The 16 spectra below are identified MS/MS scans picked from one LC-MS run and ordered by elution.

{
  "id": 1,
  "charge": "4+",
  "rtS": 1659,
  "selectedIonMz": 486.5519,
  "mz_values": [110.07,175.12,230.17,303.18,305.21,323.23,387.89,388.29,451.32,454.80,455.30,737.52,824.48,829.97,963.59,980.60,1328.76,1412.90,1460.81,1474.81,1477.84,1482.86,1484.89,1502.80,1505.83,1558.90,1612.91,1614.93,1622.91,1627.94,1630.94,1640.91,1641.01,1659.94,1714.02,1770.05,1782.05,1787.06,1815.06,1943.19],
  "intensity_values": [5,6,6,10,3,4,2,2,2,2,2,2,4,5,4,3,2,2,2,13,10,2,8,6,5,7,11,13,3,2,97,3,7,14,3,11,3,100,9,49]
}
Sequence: (tmtpro)-K(tmtpro)QDK(tmtpro)VEQR - 90%
PTMs: a TMTpro tag on the N-terminus, a TMTpro tag on K1 and a TMTpro tag on K4
Chemical formula: C66[13C]21H150N18[15N]6O24
Backbone bonds with an ion: 5 of 7
Precursor neutral mass: 1942.178 Da
Marked peaks: 175.12 is y1 | 303.18 is y2 | 963.59 is y5 | 737.52 is b1 | 980.60 is b3 | 1412.90 is b4 | 1641.01 is b6 | 1943.19 is parent | 305.21 is intact tag

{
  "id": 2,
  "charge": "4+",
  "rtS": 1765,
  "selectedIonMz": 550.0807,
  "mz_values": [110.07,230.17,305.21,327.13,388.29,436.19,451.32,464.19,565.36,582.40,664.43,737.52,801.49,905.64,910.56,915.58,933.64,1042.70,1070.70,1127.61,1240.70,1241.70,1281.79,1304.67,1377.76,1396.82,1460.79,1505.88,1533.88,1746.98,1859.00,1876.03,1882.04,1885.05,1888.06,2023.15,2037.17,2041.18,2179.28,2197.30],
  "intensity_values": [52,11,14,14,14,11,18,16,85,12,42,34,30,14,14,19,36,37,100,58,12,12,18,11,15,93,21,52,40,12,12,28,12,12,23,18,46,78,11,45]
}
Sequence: (tmtpro)-K(tmtpro)PVHPNDHVNK(tmtpro) - 99%
PTMs: a TMTpro tag on the N-terminus, a TMTpro tag on K1 and a TMTpro tag on K11
Chemical formula: C80[13C]21H164N22[15N]6O25
Backbone bonds with an ion: 8 of 10
Precursor neutral mass: 2196.294 Da
Marked peaks: 451.32 is y1 | 565.36 is y2 | 664.43 is y3 | 801.49 is y4 | 1127.61 is y7 | 1460.79 is y10 | 737.52 is b1 | 933.64 is b3 | 1070.70 is b4 | 1281.79 is b6 | 1396.82 is b7 | 1533.88 is b8 | 1746.98 is b10 | 905.64 is a3 | 1042.70 is a4 | 1505.88 is a8 | 2197.30 is parent | 327.13 is internal-PND | 464.19 is internal-HPND | 110.07 is imm. H | 305.21 is intact tag

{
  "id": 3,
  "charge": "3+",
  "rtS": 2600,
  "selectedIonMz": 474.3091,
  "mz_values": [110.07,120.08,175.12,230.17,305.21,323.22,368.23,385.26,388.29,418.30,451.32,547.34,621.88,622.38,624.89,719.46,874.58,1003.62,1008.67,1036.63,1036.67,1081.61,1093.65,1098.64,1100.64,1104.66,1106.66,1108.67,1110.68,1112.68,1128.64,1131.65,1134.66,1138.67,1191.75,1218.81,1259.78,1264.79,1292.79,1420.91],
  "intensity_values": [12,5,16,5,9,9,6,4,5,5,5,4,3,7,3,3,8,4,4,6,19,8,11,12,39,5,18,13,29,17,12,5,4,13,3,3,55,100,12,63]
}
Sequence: (tmtpro)-LEGK(tmtpro)PLR - 90%
PTMs: a TMTpro tag on the N-terminus and a TMTpro tag on K4
Chemical formula: C52[13C]14H115N13[15N]4O16
Backbone bonds with an ion: 4 of 6
Precursor neutral mass: 1419.905 Da
Marked peaks: 175.12 is y1 | 385.26 is y3 | 874.58 is y5 | 1003.62 is y6 | 418.30 is b1 | 547.34 is b2 | 1036.67 is b4 | 368.23 is y3-NH3 | 1008.67 is a4 | 1420.91 is parent | 305.21 is intact tag

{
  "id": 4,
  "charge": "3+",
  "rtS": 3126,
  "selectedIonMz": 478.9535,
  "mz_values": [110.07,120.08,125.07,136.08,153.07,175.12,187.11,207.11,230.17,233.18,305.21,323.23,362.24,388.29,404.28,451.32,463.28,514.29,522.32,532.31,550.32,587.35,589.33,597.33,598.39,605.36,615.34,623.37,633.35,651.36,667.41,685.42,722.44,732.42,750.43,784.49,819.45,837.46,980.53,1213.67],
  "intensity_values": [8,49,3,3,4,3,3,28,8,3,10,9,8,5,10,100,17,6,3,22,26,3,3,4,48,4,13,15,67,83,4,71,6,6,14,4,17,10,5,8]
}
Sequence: (tmtpro)-GTSTVSFK(tmtpro) - 99%
PTMs: a TMTpro tag on the N-terminus and a TMTpro tag on K8
Chemical formula: C52[13C]14H109N11[15N]4O19
Backbone bonds with an ion: 7 of 7
Precursor neutral mass: 1433.839 Da
Marked peaks: 451.32 is y1 | 598.39 is y2 | 685.42 is y3 | 784.49 is y4 | 362.24 is b1 | 463.28 is b2 | 550.32 is b3 | 651.36 is b4 | 750.43 is b5 | 837.46 is b6 | 667.41 is y3-H2O | 532.31 is b3-H2O | 633.35 is b4-H2O | 732.42 is b5-H2O | 819.45 is b6-H2O | 522.32 is a3 | 623.37 is a4 | 722.44 is a5 | 187.11 is internal-VS | 120.08 is imm. F | 305.21 is intact tag

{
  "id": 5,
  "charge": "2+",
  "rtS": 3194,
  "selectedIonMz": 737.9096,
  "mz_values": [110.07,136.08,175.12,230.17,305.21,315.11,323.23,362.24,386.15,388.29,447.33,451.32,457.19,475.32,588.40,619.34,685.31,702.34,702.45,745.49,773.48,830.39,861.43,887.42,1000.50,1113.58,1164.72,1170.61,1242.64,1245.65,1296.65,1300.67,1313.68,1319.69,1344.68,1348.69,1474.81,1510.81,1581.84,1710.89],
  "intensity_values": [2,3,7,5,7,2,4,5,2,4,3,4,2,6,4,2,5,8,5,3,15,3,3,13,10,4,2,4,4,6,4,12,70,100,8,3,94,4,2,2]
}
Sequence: (tmtpro)-GLLGGAPGC(cam)AAAR - 99%
PTMs: a TMTpro tag on the N-terminus and carbamidomethylation on C9
Chemical formula: C56[13C]7H108N18[15N]2O18S
Backbone bonds with an ion: 7 of 12
Precursor neutral mass: 1473.805 Da
Marked peaks: 175.12 is y1 | 702.34 is y7 | 830.39 is y9 | 887.42 is y10 | 1000.50 is y11 | 1113.58 is y12 | 362.24 is b1 | 475.32 is b2 | 588.40 is b3 | 702.45 is b5 | 773.48 is b6 | 685.31 is y7-NH3 | 447.33 is a2 | 745.49 is a6 | 1474.81 is parent | 305.21 is intact tag

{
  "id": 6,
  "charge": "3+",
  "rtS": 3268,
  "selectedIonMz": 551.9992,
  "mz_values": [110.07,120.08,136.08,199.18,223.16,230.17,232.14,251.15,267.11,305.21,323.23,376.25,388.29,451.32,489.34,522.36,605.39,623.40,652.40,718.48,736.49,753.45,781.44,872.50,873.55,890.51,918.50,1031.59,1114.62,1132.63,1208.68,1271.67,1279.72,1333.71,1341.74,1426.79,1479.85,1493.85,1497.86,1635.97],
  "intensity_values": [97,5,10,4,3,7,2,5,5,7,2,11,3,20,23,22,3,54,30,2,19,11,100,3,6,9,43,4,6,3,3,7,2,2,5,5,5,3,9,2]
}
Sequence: (tmtpro)-ALYEHLTAK(tmtpro) - 99%
PTMs: a TMTpro tag on the N-terminus and a TMTpro tag on K9
Chemical formula: C64[13C]14H126N14[15N]4O20
Backbone bonds with an ion: 8 of 8
Precursor neutral mass: 1652.976 Da
Marked peaks: 451.32 is y1 | 522.36 is y2 | 623.40 is y3 | 736.49 is y4 | 873.55 is y5 | 376.25 is b1 | 489.34 is b2 | 652.40 is b3 | 781.44 is b4 | 918.50 is b5 | 1031.59 is b6 | 1132.63 is b7 | 605.39 is y3-H2O | 718.48 is y4-H2O | 1114.62 is b7-H2O | 753.45 is a4 | 890.51 is a5 | 223.16 is internal-HL-CO | 251.15 is internal-HL | 267.11 is internal-EH | 110.07 is imm. H | 136.08 is imm. Y | 305.21 is intact tag

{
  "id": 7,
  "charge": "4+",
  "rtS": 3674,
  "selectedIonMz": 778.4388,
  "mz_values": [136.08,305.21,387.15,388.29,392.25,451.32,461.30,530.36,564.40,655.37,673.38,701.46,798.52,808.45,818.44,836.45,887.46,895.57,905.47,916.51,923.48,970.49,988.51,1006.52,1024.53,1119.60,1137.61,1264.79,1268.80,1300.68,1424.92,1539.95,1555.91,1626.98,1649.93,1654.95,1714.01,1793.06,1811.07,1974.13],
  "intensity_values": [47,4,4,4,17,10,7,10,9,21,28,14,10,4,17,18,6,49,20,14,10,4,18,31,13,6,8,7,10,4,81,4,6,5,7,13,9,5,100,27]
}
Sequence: (tmtpro)-SPPSYSTLYPSSDPK(tmtpro)PPHLK(tmtpro) - 99%
PTMs: a TMTpro tag on the N-terminus, a TMTpro tag on K15 and a TMTpro tag on K20
Chemical formula: C125[13C]21H227N27[15N]6O40
Backbone bonds with an ion: 16 of 19
Precursor neutral mass: 3109.726 Da
Marked peaks: 451.32 is y1 | 564.40 is y2 | 701.46 is y3 | 798.52 is y4 | 895.57 is y5 | 1424.92 is y7 | 1539.95 is y8 | 1626.98 is y9 | 1714.01 is y10 | 1811.07 is y11 | 1974.13 is y12 | 392.25 is b1 | 673.38 is b4 | 836.45 is b5 | 923.48 is b6 | 1024.53 is b7 | 1137.61 is b8 | 1300.68 is b9 | 1793.06 is y11-H2O | 655.37 is b4-H2O | 818.44 is b5-H2O | 905.47 is b6-H2O | 1006.52 is b7-H2O | 1119.60 is b8-H2O | 461.30 is a2 | 808.45 is a5 | 387.15 is internal-PSSD | 530.36 is internal-PK(tmtpro) | 916.51 is internal-PSSDPK(tmtpro) | 136.08 is imm. Y | 305.21 is intact tag

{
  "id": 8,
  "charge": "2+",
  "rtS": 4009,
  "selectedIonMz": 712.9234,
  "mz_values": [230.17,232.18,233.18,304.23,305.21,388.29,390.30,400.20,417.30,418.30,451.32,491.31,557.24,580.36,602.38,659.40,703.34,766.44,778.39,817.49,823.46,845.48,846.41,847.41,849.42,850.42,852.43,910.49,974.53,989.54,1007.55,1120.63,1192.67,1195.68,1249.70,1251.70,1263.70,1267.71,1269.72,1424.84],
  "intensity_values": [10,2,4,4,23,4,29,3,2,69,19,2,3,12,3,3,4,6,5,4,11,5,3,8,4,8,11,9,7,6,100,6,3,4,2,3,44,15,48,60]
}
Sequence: (tmtpro)-LPSGWEK(tmtpro) - 99%
PTMs: a TMTpro tag on the N-terminus and a TMTpro tag on K7
Chemical formula: C54[13C]14H107N11[15N]4O17
Backbone bonds with an ion: 6 of 6
Precursor neutral mass: 1423.832 Da
Marked peaks: 451.32 is y1 | 580.36 is y2 | 766.44 is y3 | 823.46 is y4 | 910.49 is y5 | 1007.55 is y6 | 418.30 is b1 | 602.38 is b3 | 659.40 is b4 | 845.48 is b5 | 974.53 is b6 | 989.54 is y6-H2O | 390.30 is a1 | 817.49 is a5 | 1424.84 is parent | 557.24 is internal-PSGWE | 305.21 is intact tag

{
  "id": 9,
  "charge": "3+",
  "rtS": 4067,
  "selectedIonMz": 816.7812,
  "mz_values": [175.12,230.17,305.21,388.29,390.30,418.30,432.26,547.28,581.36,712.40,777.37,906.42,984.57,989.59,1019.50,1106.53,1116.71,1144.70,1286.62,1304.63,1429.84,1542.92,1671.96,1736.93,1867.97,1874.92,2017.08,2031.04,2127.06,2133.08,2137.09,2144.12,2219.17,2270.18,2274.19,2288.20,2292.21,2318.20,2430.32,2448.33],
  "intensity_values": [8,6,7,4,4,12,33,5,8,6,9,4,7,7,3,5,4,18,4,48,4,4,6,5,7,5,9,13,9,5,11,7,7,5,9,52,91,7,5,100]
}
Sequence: (tmtpro)-LYMK(tmtpro)PTSLETEDGSIR - 99%
PTMs: a TMTpro tag on the N-terminus and a TMTpro tag on K4
Chemical formula: C95[13C]14H180N22[15N]4O34S
Backbone bonds with an ion: 11 of 15
Precursor neutral mass: 2447.322 Da
Marked peaks: 175.12 is y1 | 432.26 is y4 | 547.28 is y5 | 777.37 is y7 | 906.42 is y8 | 1019.50 is y9 | 1106.53 is y10 | 1304.63 is y12 | 1736.93 is y13 | 1867.97 is y14 | 2031.04 is y15 | 418.30 is b1 | 581.36 is b2 | 712.40 is b3 | 1144.70 is b4 | 1429.84 is b7 | 1542.92 is b8 | 1671.96 is b9 | 2017.08 is b12 | 1286.62 is y12-H2O | 2144.12 is b14-NH3 | 390.30 is a1 | 1116.71 is a4 | 2448.33 is parent | 305.21 is intact tag

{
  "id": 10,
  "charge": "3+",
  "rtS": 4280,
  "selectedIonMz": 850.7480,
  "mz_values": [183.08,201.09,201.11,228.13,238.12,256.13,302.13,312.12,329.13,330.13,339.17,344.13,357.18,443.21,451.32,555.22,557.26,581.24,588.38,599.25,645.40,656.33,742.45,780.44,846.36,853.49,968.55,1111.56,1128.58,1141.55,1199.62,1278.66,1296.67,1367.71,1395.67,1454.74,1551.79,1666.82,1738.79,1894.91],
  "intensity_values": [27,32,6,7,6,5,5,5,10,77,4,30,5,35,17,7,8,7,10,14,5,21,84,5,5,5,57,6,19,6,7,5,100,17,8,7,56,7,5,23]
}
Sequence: (ac)-SAELNVPMDPSAPAC(cam)PEPGHK(tmtpro) - 99%
PTMs: acetylation on the N-terminus, carbamidomethylation on C15 and a TMTpro tag on K21
Chemical formula: C103[13C]7H173N27[15N]2O36S2
Backbone bonds with an ion: 17 of 20
Precursor neutral mass: 2549.222 Da
Marked peaks: 451.32 is y1 | 588.38 is y2 | 645.40 is y3 | 742.45 is y4 | 968.55 is y6 | 1128.58 is y7 | 1199.62 is y8 | 1296.67 is y9 | 1367.71 is y10 | 1454.74 is y11 | 1551.79 is y12 | 1666.82 is y13 | 1894.91 is y15 | 201.09 is b2 | 330.13 is b3 | 443.21 is b4 | 557.26 is b5 | 656.33 is b6 | 853.49 is y5-H2O | 1111.56 is y7-NH3 | 1278.66 is y9-H2O | 183.08 is b2-H2O | 312.12 is b3-H2O | 302.13 is a3 | 228.13 is internal-LN | 238.12 is internal-PSA-H2O | 256.13 is internal-PSA | 329.13 is internal-PAC(cam) | 339.17 is internal-ELN-H2O | 344.13 is internal-PMD | 357.18 is internal-ELN | 555.22 is internal-PAC(cam)PE | 599.25 is internal-PMDPSA

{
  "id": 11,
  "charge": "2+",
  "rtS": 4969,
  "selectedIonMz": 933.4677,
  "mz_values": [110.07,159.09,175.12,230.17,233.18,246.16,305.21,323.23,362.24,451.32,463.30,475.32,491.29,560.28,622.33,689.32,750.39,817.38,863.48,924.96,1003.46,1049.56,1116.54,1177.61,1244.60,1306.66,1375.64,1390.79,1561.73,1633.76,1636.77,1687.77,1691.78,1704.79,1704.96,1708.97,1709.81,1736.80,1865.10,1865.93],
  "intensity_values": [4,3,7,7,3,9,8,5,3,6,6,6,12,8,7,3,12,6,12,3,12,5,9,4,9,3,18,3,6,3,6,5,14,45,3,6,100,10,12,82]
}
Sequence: (tmtpro)-WMQLWQEQGEAR - 99%
PTMs: a TMTpro tag on the N-terminus
Chemical formula: C77[13C]7H125N21[15N]2O23S
Backbone bonds with an ion: 9 of 11
Precursor neutral mass: 1864.921 Da
Marked peaks: 175.12 is y1 | 246.16 is y2 | 560.28 is y5 | 689.32 is y6 | 817.38 is y7 | 1003.46 is y8 | 1116.54 is y9 | 1244.60 is y10 | 1375.64 is y11 | 491.29 is b1 | 622.33 is b2 | 750.39 is b3 | 863.48 is b4 | 1049.56 is b5 | 1177.61 is b6 | 1306.66 is b7 | 463.30 is a1 | 924.96 is parent-NH3++ | 1865.93 is parent | 159.09 is imm. W | 305.21 is intact tag

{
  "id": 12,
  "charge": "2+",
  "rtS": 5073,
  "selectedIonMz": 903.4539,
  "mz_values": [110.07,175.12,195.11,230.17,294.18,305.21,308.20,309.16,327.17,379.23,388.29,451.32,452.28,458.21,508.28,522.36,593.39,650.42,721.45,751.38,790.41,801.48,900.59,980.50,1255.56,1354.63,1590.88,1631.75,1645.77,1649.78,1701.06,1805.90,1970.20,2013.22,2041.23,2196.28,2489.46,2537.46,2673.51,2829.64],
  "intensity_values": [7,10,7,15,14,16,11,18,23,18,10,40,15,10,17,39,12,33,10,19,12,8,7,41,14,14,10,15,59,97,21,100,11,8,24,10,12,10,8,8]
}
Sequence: (tmtpro)-FVC(cam)DC(cam)IGTGFLGR - 90%
PTMs: a TMTpro tag on the N-terminus, carbamidomethylation on C3 and carbamidomethylation on C5
Chemical formula: C73[13C]7H125N19[15N]2O22S2
Backbone bonds with an ion: 4 of 12
Precursor neutral mass: 1804.893 Da
Marked peaks: 175.12 is y1 | 980.50 is y9 | 1255.56 is y11 | 1354.63 is y12 | 452.28 is b1 | 1805.90 is parent | 305.21 is intact tag

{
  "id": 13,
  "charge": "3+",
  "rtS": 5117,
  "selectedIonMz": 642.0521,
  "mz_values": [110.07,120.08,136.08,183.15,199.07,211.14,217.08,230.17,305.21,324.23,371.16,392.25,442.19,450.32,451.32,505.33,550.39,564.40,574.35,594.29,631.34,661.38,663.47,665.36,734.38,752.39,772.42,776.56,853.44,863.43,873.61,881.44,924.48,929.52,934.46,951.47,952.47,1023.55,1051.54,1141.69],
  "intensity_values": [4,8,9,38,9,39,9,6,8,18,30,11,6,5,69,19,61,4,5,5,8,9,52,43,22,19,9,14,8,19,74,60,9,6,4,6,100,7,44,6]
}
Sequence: (tmtpro)-SLC(cam)SEAVPLLVK(tmtpro) - 99%
PTMs: a TMTpro tag on the N-terminus, carbamidomethylation on C3 and a TMTpro tag on K12
Chemical formula: C74[13C]14H152N16[15N]4O24S
Backbone bonds with an ion: 11 of 11
Precursor neutral mass: 1923.134 Da
Marked peaks: 451.32 is y1 | 550.39 is y2 | 663.47 is y3 | 776.56 is y4 | 873.61 is y5 | 392.25 is b1 | 505.33 is b2 | 665.36 is b3 | 752.39 is b4 | 881.44 is b5 | 952.47 is b6 | 1051.54 is b7 | 734.38 is b4-H2O | 863.43 is b5-H2O | 934.46 is b6-H2O | 853.44 is a5 | 924.48 is a6 | 1023.55 is a7 | 183.15 is internal-PL-CO | 199.07 is internal-SE-H2O | 211.14 is internal-PL | 217.08 is internal-SE | 324.23 is internal-PLL | 305.21 is intact tag

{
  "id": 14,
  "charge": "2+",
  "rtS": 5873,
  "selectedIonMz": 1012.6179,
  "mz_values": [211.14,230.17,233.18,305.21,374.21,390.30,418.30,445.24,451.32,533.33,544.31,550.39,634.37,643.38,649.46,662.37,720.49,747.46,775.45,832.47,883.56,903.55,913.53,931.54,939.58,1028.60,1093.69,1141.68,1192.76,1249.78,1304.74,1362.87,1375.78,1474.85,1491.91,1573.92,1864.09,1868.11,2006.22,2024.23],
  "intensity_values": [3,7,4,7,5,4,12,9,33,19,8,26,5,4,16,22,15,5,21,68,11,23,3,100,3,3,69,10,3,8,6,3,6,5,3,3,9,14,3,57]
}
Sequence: (tmtpro)-LDELGVPLYAVVK(tmtpro) - 99%
PTMs: a TMTpro tag on the N-terminus and a TMTpro tag on K13
Chemical formula: C83[13C]14H160N16[15N]4O25
Backbone bonds with an ion: 12 of 12
Precursor neutral mass: 2023.221 Da
Marked peaks: 451.32 is y1 | 550.39 is y2 | 649.46 is y3 | 720.49 is y4 | 883.56 is y5 | 1093.69 is y7 | 1192.76 is y8 | 1249.78 is y9 | 1362.87 is y10 | 1491.91 is y11 | 418.30 is b1 | 533.33 is b2 | 662.37 is b3 | 775.45 is b4 | 832.47 is b5 | 931.54 is b6 | 1028.60 is b7 | 1141.68 is b8 | 1304.74 is b9 | 1375.78 is b10 | 1474.85 is b11 | 1573.92 is b12 | 913.53 is b6-H2O | 390.30 is a1 | 634.37 is a3 | 747.46 is a4 | 903.55 is a6 | 2024.23 is parent | 211.14 is internal-PL | 374.21 is internal-PLY | 445.24 is internal-PLYA | 544.31 is internal-PLYAV | 643.38 is internal-PLYAVV | 305.21 is intact tag

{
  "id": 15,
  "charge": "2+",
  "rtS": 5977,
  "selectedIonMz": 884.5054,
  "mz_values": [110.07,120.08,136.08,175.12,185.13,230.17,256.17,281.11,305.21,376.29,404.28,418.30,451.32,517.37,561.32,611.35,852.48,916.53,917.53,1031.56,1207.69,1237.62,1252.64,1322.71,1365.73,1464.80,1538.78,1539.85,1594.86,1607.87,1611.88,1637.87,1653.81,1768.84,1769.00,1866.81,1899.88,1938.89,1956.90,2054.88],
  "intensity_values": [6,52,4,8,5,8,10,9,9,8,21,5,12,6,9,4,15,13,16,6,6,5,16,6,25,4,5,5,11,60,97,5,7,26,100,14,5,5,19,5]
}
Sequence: (tmtpro)-VLGYDLLELC(cam)LR - 90%
PTMs: a TMTpro tag on the N-terminus and carbamidomethylation on C10
Chemical formula: C74[13C]7H135N17[15N]2O22S
Backbone bonds with an ion: 6 of 11
Precursor neutral mass: 1766.996 Da
Marked peaks: 175.12 is y1 | 561.32 is y4 | 916.53 is y7 | 1031.56 is y8 | 404.28 is b1 | 517.37 is b2 | 852.48 is b5 | 1207.69 is b8 | 376.29 is a1 | 136.08 is imm. Y | 305.21 is intact tag

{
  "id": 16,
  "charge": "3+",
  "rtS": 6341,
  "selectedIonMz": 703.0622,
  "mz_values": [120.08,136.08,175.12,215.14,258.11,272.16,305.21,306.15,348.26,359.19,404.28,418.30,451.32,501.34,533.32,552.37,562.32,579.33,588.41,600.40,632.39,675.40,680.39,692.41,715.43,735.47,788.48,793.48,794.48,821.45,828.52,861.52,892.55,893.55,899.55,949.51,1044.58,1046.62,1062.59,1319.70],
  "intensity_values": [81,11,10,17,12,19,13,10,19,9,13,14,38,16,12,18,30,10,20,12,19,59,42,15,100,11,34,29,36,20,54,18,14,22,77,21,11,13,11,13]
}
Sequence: (tmtpro)-EQLIQELQELLQYR - 99%
PTMs: a TMTpro tag on the N-terminus
Chemical formula: C88[13C]7H156N22[15N]2O29
Backbone bonds with an ion: 9 of 13
Precursor neutral mass: 2106.165 Da
Marked peaks: 175.12 is y1 | 579.33 is y4 | 692.41 is y5 | 821.45 is y6 | 949.51 is y7 | 1062.59 is y8 | 1319.70 is y10 | 562.32 is b2 | 675.40 is b3 | 788.48 is b4 | 1044.58 is y8-H2O | 136.08 is imm. Y | 305.21 is intact tag

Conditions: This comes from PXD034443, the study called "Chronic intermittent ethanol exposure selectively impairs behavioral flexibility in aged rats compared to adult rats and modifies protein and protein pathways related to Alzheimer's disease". Organism: Rattus norvegicus. Recorded for this sample: material: hippocampus; time: young adult (8 weeks old at start); tmt mix: ethanol gavage and water gavage rats; fraction: 11. The peptides come from proteins digested with trypsin. The instrument in this experiment was Q Exactive HF.